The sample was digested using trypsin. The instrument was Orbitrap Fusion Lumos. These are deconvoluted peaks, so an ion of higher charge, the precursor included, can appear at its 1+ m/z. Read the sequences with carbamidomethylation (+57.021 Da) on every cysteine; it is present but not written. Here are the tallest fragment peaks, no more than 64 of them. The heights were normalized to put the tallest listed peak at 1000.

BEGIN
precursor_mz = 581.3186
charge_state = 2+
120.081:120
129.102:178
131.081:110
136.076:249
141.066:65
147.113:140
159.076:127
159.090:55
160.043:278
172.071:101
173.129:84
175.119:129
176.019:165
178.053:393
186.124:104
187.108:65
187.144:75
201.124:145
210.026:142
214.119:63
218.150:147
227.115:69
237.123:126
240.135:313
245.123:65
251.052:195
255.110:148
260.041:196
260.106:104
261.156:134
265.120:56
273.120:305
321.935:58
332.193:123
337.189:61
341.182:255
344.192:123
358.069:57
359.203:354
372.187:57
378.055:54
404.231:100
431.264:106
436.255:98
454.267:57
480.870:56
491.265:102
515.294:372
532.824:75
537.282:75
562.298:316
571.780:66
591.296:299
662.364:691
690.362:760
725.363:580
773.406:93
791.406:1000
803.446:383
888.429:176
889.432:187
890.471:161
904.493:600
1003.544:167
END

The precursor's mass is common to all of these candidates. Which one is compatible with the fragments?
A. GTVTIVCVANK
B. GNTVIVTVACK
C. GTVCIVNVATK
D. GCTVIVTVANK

A = GTVTIVCVANK. The counts of b and y ions that match are 9 for A, 4 for B, 4 for C and 4 for D.

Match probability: 99%
Ions assigned: 147.11: y1, 261.16: y2, 332.19: y3, 431.26: y4, 591.30: y5, 690.36: y6, 803.45: y7, 904.49: y8, 159.08: b2, 129.10: y1-H2O, 141.07: b2-H2O, 240.14: b3-H2O, 341.18: b4-H2O, 454.27: b5-H2O, 131.08: a2